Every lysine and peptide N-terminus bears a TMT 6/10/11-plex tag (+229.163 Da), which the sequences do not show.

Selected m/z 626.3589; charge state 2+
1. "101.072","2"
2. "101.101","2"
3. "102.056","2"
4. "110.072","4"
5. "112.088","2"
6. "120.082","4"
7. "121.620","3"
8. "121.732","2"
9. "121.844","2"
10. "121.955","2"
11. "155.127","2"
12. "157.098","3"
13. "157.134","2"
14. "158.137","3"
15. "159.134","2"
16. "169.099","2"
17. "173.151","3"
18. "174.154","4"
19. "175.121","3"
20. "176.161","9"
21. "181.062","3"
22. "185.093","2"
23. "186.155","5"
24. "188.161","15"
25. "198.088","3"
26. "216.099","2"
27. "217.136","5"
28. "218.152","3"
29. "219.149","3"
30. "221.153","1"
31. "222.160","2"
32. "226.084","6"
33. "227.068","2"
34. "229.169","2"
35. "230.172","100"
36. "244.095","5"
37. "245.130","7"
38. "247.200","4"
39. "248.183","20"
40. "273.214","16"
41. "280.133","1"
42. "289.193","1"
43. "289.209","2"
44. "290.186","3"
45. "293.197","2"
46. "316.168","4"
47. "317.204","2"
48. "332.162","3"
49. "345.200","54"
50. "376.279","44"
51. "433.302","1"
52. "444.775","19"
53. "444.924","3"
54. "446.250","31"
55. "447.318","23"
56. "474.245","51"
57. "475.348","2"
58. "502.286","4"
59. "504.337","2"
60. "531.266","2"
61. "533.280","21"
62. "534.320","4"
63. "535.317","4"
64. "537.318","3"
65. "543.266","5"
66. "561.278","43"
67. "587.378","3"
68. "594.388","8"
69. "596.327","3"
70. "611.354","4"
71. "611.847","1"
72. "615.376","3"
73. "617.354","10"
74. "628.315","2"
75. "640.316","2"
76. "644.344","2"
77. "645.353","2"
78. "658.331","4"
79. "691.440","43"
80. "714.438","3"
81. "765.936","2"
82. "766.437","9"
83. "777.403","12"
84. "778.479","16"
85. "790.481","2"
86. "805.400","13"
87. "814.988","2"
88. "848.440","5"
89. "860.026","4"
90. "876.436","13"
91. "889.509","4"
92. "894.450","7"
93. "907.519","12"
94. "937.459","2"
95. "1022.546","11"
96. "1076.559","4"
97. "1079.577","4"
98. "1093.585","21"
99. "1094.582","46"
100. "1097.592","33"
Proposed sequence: DESPFAK
Estimated confidence: confident
Modified residues: only the fixed ones; Monoisotopic mass: 1250.6912 Da; Mass error: +9.6 ppm; Explained intensity: 60%; Backbone bonds with an ion: 6 of 6; Neutral mass: 1250.703 Da
Assignments: [(102.056, "immonium E"), (120.082, "immonium F"), (157.098, "internal-SP-CO"), (185.093, "internal-SP"), (217.136, "internal-PF-CO"), (230.172, "whole tag"), (245.130, "internal-PF"), (316.168, "internal-PFA"), (317.204, "a1"), (332.162, "internal-SPF"), (345.200, "b1"), (376.279, "y1"), (446.250, "a2"), (447.318, "y2"), (474.245, "b2"), (533.280, "a3"), (543.266, "b3-H2O"), (561.278, "b3"), (594.388, "y3"), (617.354, "p-H2O^2"), (640.316, "b4-H2O"), (658.331, "b4"), (691.440, "y4"), (777.403, "a5"), (778.479, "y5"), (805.400, "b5"), (848.440, "a6"), (876.436, "b6"), (889.509, "y6-H2O"), (907.519, "y6")]

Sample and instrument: Digest: trypsin. Tandem mass spectra were obtained by HCD.